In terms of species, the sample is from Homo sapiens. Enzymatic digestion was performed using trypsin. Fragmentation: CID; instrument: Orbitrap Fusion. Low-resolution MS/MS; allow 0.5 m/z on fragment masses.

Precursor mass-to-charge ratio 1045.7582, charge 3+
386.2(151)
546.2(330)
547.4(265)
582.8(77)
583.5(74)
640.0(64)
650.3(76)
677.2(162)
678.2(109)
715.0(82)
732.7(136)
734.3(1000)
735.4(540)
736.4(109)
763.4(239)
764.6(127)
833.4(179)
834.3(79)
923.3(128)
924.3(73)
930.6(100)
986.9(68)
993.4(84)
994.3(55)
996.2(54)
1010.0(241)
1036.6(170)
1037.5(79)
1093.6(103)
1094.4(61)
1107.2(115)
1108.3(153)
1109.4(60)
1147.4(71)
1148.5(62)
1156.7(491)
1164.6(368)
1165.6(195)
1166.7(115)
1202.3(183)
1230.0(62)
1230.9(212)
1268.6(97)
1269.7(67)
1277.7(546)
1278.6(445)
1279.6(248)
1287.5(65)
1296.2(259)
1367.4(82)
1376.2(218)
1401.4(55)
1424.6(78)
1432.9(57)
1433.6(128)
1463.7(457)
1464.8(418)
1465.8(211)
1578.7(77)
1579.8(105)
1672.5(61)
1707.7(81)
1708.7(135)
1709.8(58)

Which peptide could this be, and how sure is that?
1. (tmt)-EC(cam)MLC(cam)LGALWDEC(cam)C(cam)DC(cam)VGMC(cam)NPR - almost certain, 99%

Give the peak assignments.
386.2	y(3)
546.2	y(4)
582.8	b(8)++
650.3	b(3)
677.2	y(5)
715.0	y(11)++
734.3	y(6)
735.4	y(6) M+1
763.4	b(4)
833.4	y(7)
834.3	y(7) M+1
923.3	b(5)
924.3	b(5) M+1
993.4	y(8)
994.3	y(8) M+1
1036.6	b(6)
1037.5	b(6) M+1
1093.6	b(7)
1094.4	b(7) M+1
1107.2	y(18)++
1108.3	y(9)
1109.4	y(9) M+1
1164.6	b(8)
1165.6	b(8) M+1
1230.0	b(18)++
1268.6	y(10)
1269.7	y(10) M+1
1277.7	b(9)
1278.6	b(9) M+1
1463.7	b(10)
1464.8	b(10) M+1
1578.7	b(11)
1672.5	y(13)
1707.7	b(12)

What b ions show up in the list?
b3, b4, b5, b6, b7, b8, b9, b10, b11, b12 and b18.

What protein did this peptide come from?
Twisted gastrulation protein homolog 1 (TWSG1, Q9GZX9), residues 58 to 80.